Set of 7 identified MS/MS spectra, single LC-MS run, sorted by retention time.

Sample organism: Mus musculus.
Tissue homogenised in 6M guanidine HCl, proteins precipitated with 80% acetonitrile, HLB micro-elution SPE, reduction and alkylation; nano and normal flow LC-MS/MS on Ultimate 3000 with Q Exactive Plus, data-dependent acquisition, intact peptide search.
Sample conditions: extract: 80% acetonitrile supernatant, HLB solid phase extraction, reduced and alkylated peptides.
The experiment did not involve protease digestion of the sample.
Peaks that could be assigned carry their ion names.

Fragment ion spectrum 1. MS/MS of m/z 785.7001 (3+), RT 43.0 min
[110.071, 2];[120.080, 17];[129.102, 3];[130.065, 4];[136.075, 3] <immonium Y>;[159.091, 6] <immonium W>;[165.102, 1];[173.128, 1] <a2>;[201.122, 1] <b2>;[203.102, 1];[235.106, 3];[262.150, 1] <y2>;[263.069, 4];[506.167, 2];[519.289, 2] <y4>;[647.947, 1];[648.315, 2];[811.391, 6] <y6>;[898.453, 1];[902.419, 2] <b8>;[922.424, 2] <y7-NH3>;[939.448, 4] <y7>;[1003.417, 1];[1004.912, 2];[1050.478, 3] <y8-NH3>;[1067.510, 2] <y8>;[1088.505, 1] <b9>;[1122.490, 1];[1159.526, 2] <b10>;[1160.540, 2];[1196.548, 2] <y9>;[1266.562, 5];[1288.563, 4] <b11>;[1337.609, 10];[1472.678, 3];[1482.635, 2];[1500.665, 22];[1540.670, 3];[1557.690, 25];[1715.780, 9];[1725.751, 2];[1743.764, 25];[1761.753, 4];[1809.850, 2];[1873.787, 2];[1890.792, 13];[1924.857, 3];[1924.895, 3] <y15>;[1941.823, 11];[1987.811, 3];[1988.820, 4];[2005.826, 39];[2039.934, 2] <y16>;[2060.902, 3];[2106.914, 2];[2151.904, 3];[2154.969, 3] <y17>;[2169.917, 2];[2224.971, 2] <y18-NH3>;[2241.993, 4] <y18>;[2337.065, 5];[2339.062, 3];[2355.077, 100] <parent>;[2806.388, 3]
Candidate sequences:
- LSDDDRVTWAEQQYEKERS [0.90]
Calculated monoisotopic mass: 2354.0775 Da; Precursor mass error: +0.4 ppm; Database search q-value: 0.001

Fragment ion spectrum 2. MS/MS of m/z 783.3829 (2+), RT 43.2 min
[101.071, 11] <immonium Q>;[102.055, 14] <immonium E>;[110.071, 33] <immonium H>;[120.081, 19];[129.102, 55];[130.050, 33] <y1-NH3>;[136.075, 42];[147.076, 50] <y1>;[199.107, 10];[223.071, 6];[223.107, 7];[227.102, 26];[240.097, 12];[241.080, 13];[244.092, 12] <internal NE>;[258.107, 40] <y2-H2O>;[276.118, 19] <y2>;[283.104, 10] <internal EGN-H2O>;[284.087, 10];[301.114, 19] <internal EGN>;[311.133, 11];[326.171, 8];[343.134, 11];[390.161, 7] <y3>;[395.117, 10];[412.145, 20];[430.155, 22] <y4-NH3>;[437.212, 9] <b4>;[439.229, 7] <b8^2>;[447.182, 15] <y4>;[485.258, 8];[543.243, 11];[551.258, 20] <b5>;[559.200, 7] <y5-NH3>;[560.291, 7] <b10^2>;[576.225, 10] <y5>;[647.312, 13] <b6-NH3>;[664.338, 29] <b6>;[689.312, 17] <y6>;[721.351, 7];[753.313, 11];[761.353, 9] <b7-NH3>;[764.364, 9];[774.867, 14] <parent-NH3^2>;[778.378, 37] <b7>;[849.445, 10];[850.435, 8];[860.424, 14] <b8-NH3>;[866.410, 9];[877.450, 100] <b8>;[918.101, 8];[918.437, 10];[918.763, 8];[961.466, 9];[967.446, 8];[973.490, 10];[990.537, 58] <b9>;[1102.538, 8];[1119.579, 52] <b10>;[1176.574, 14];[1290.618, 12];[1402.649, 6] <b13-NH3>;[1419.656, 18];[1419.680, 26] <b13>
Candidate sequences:
- LGEHNINVLEGNEQ [0.99]
Calculated monoisotopic mass: 1564.7481 Da; Precursor mass error: +2.0 ppm; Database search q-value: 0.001

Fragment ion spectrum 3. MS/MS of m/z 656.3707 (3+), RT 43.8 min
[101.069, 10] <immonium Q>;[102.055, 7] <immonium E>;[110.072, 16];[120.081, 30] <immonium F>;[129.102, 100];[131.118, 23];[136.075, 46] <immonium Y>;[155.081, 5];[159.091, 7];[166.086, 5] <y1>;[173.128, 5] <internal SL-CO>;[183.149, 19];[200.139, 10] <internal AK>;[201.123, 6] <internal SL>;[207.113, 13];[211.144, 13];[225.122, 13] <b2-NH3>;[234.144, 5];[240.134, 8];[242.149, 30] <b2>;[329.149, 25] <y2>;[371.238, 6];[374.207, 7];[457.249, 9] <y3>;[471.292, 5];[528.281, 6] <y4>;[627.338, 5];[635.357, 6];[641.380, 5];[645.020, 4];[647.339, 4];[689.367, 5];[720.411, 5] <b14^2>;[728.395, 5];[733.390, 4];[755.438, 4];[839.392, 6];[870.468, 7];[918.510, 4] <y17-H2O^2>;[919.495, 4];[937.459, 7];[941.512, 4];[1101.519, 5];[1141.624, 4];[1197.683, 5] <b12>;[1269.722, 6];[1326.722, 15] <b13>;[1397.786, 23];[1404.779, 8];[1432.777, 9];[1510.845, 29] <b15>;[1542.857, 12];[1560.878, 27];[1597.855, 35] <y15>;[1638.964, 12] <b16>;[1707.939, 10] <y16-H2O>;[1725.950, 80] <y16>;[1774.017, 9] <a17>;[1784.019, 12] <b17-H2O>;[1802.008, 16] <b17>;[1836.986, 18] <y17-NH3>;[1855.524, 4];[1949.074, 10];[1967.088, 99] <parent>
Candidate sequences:
- LQKSLAAATGKQELAKYF [0.90]
Calculated monoisotopic mass: 1966.0888 Da; Precursor mass error: +0.8 ppm; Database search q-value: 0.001

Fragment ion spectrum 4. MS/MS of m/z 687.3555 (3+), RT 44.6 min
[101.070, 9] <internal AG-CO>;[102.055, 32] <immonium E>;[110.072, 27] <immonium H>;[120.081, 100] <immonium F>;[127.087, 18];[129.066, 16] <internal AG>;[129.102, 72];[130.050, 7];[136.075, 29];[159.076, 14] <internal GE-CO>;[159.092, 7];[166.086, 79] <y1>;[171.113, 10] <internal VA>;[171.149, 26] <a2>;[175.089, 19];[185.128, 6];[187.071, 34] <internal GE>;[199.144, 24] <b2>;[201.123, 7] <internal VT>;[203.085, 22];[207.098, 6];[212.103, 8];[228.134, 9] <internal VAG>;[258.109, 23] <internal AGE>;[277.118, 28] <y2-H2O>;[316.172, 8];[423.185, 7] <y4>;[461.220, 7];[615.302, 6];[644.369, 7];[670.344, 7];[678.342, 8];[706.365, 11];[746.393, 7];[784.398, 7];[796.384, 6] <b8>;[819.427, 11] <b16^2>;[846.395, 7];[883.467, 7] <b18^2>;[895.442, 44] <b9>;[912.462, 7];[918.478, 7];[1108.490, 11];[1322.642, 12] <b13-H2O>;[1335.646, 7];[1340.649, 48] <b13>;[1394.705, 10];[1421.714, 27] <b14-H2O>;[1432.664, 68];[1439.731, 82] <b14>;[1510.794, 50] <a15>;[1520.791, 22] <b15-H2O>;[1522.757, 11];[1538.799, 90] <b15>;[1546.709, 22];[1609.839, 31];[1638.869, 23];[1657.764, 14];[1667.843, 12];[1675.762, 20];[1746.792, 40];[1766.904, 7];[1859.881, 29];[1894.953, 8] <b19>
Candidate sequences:
- VVTAAHC[Carbamidomethyl]GVKTTDVVVAGEF [0.90]
Calculated monoisotopic mass: 2059.0408 Da; Precursor mass error: +1.9 ppm; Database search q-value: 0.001

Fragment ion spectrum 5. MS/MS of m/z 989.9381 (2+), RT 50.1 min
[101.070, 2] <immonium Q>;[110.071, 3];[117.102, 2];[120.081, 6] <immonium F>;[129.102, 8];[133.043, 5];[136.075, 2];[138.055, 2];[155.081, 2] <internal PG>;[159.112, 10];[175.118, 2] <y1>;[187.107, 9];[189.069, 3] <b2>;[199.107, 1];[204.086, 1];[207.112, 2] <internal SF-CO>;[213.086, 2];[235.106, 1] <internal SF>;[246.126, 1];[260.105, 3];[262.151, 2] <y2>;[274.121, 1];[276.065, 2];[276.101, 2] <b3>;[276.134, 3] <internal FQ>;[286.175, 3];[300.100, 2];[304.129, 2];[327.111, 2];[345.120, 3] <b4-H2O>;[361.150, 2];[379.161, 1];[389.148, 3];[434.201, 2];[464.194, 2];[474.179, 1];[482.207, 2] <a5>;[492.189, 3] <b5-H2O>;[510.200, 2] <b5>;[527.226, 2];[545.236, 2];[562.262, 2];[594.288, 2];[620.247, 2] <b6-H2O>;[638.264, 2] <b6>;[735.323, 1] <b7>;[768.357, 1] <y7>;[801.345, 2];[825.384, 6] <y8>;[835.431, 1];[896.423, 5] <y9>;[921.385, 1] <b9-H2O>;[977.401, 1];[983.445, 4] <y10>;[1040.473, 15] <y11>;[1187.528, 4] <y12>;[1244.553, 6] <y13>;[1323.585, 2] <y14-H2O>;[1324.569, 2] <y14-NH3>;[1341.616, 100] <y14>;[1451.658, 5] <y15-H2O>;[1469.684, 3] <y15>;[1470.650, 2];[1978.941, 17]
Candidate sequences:
- GMSSFQPGFGSAGGSNTFSR [0.99]
Calculated monoisotopic mass: 1977.8639 Da; Precursor mass error: -1.2 ppm; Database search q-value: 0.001

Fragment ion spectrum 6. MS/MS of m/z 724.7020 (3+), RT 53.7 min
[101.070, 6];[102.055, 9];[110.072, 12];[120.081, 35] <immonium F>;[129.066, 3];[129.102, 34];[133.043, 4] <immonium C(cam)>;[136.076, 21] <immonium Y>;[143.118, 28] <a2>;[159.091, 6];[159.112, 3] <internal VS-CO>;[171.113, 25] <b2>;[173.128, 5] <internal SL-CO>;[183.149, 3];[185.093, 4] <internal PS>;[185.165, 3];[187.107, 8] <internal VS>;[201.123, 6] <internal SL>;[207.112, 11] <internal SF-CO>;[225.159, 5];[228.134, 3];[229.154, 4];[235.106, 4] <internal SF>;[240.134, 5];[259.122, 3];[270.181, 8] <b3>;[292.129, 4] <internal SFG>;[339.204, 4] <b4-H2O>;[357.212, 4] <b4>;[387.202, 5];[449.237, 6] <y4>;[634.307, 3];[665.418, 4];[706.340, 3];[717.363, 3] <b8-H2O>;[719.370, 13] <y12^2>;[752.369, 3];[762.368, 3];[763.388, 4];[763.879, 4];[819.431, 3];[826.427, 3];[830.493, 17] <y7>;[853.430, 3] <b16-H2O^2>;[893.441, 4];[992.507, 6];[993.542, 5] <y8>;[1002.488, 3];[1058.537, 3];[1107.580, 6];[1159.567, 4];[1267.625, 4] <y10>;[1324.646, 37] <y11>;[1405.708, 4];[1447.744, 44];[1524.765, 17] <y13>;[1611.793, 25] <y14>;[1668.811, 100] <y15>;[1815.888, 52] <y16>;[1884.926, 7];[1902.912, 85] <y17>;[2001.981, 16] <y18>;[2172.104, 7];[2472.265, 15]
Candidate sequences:
- GIVSFGSSLGC[Carbamidomethyl]NYPRKPSVF [0.99]
Calculated monoisotopic mass: 2171.0834 Da; Precursor mass error: +0.4 ppm; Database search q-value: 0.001

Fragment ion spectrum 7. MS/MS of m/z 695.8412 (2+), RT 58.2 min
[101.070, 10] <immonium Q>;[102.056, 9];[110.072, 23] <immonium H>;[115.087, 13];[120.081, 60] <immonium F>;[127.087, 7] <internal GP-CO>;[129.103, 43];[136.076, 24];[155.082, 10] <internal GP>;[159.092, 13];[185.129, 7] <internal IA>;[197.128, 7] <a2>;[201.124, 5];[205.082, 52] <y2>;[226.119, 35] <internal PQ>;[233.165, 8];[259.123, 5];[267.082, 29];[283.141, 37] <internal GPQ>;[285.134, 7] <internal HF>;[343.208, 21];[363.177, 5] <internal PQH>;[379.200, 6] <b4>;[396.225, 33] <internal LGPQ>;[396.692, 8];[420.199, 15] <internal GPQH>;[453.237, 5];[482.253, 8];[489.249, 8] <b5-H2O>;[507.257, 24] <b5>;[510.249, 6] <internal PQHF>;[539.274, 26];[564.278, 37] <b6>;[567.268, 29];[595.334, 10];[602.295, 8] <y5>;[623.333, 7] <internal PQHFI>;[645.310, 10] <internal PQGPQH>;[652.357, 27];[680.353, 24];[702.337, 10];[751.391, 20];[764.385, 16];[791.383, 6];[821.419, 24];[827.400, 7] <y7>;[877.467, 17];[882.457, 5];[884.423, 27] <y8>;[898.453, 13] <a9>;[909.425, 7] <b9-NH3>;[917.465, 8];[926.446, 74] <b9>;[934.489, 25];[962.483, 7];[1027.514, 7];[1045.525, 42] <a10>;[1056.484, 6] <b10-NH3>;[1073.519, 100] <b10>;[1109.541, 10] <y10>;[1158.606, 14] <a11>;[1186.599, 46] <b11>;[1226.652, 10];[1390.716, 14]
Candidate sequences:
- [Gln->pyro-Glu]-QLGPQGPQHFIAD [0.99]
Calculated monoisotopic mass: 1389.6677 Da; Precursor mass error: +0.1 ppm; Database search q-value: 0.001